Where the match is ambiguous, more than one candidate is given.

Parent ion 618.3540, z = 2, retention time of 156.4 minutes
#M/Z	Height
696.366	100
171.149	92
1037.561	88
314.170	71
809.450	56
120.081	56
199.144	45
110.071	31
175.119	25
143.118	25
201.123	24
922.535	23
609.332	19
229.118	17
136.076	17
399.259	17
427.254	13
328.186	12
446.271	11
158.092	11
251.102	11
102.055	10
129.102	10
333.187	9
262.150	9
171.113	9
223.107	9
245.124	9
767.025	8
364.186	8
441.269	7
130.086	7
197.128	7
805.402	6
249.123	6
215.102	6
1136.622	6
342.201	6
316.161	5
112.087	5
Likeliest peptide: VVDLISYIASR
Est. probability: 99%
Formula: C56H94N14O17 | Monoisotopic mass: 1234.6921 Da | Mass error: +1.1 ppm | Neutral mass: 1234.693 Da
Explained peaks: 112.087 is imm R-17 | 136.076 is imm Y | 158.092 is y(1)-17 | 171.149 is a(2) | 175.119 is y(1) | 199.144 is b(2) | 201.123 is internal IS | 215.102 is internal VD | 223.107 is internal SY-28 | 229.118 is internal DL | 245.124 is y(2)-17 | 251.102 is internal SY | 262.150 is y(2) | 314.170 is b(3) | 316.161 is y(3)-17 | 328.186 is internal VDL | 333.187 is y(3) | 342.201 is internal DLI | 364.186 is internal ISY | 399.259 is a(4) | 427.254 is b(4) | 441.269 is internal VDLI | 446.271 is y(4) | 609.332 is y(5) | 696.366 is y(6) | 809.450 is y(7) | 922.535 is y(8) | 1037.561 is y(9) | 1136.622 is y(10)

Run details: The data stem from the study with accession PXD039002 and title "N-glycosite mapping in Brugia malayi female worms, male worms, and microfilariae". Source organism: Brugia malayi. Experimental condition: material: whole worms; time: adult male; treatment: PNGase F deglycosylation in 18O water; extract: total tryptic peptides (no enrichment). Proteins were digested with trypsin. Spectra were acquired on Q Exactive.